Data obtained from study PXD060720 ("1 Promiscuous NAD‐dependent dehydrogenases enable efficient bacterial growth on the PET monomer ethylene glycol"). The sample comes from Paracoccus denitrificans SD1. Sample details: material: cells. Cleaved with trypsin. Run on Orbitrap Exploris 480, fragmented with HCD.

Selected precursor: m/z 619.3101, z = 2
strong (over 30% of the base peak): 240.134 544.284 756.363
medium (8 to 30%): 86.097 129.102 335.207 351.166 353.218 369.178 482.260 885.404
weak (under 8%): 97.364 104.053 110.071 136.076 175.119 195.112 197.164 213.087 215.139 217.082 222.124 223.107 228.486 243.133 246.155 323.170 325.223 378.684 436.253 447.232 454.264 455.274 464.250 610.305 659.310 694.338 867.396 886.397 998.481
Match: (pyro)-QKIEPDPSNAR - confident, 99%
PTMs: cyclisation to pyroglutamate on the N-terminus
Formula: C52H84N16O19
Calculated mass: 1236.6099 Da
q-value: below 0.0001
Protein: Two component transcriptional regulator, winged helix family (Pden_2374, A1B4M0)
Species: Paracoccus denitrificans
Order taken from the database: Q1-K2, S8-N9
Interpreted peaks: 544.284 y_5; 756.363 y_7; 240.134 b_2; 482.260 b_4; 353.218 b_3; 335.207 b_3-H2O; 885.404 y_8; 86.097 imm(L/I); 175.119 y_1; 694.338 b_6; 325.223 a_3; 454.264 a_4; 998.481 y_9; 222.124 b_2-H2O; 243.133 IE internal; 464.250 b_4-H2O; 246.155 y_2; 867.396 y_8-H2O; 610.305 p-H2O²⁺; 378.684 y_7²⁺; 659.310 y_6; 215.139 IE-CO internal; 223.107 b_2-NH3; 447.232 y_4; 213.087 PD internal